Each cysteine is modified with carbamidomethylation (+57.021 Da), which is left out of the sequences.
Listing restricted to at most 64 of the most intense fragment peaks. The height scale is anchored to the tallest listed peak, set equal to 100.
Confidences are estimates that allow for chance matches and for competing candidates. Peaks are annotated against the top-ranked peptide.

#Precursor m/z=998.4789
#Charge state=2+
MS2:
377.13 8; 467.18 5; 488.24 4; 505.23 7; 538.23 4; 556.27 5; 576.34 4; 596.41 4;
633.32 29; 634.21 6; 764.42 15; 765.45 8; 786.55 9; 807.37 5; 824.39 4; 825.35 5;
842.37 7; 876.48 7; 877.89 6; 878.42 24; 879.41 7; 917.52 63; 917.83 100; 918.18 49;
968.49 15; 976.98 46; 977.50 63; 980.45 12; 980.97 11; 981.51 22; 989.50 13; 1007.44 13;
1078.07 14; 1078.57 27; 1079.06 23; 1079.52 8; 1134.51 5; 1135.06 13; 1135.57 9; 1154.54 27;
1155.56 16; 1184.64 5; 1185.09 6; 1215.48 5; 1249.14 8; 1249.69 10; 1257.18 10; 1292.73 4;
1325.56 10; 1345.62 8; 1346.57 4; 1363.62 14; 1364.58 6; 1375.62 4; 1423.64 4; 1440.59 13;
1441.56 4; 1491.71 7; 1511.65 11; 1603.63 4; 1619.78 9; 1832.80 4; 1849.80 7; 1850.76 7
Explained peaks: 377.13 [y_3], 467.18 [b_4-H2O], 488.24 [y_4-NH3], 505.23 [y_4], 538.23 [b_5-H2O], 556.27 [b_5], 576.34 [y_5], 633.32 [y_6], 634.21 [y_6 13C], 764.42 [y_7], 765.45 [y_7 13C], 824.39 [b_7-H2O], 825.35 [b_7-NH3], 842.37 [b_7], 878.42 [y_8], 879.41 [y_8 13C], 1007.44 [y_9], 1154.54 [y_10], 1155.56 [y_10 13C], 1215.48 [b_10-NH3], 1325.56 [y_11], 1345.62 [b_11-H2O], 1363.62 [b_11], 1364.58 [b_11 13C], 1423.64 [y_12-NH3], 1440.59 [y_12], 1441.56 [y_12 13C], 1491.71 [b_13], 1511.65 [y_13], 1619.78 [b_14], 1832.80 [b_16-NH3], 1849.80 [b_16], 1850.76 [b_16 13C]
Peptide: EIELADK(carb)FENMGAQMVK
How sure: good
Mods: carbamylation on K7
Calculated monoisotopic mass: 1994.9441 Da
Precursor mass error: -0.5 ppm
Matched intensity: 35%
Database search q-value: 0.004
Protein match: Chaperonin GroEL (groEL, A0A1E7YW66)
Protein's organism: Acidithiobacillus caldus
Order not shown by the fragments: E1-L4, M15-V16

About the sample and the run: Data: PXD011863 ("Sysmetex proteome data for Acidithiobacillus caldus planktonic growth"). The origin of the sample is Acidithiobacillus caldus. Digestion of the proteins employed trypsin. The experiment used LTQ Orbitrap Elite as its mass spectrometer. Fragment tolerance: 0.5 m/z.